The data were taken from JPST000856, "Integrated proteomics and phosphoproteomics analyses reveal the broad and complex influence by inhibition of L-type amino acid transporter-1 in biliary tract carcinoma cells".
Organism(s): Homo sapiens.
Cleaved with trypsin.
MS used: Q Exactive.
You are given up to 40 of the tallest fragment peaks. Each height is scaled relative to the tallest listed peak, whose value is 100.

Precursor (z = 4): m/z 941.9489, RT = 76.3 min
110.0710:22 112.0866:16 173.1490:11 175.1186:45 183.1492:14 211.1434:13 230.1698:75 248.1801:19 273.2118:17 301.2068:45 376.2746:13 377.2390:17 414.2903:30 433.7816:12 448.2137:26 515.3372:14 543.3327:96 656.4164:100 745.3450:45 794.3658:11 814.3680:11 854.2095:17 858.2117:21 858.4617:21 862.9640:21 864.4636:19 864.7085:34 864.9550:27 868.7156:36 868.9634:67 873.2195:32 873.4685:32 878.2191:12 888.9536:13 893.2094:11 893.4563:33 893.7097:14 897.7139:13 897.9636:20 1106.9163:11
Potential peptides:
1. (tmt)-ALELPLAASSIPRPRT(ph)PS(ph)PESHRS(ph)PAEGSER (very low, 15%)
2. (tmt)-ALELPLAAS(ph)SIPRPRTPS(ph)PESHRS(ph)PAEGSER (very low, 15%)
3. (tmt)-ALELPLAAS(ph)SIPRPRT(ph)PSPESHRS(ph)PAEGSER (very low, 10%)
4. (tmt)-ALELPLAASS(ph)IPRPRTPS(ph)PESHRS(ph)PAEGSER (very low, 10%)
5. something else (low, 50%)
These differ only in where the modification sits.
Annotated peaks for the first candidate:
175.1186: y1 +R
448.2137: y4 +GSE
745.3450: y7 +PAE
301.2068: b1 +(tmt)-A
414.2903: b2 +L
543.3327: b3 +E
656.4164: b4 +L
814.3680: y8-H3PO4
273.2118: a1
515.3372: a3
183.1492: int. LP-CO
211.1434: int. LP
110.0710: imm H
112.0866: imm R-NH3
230.1698: tag ion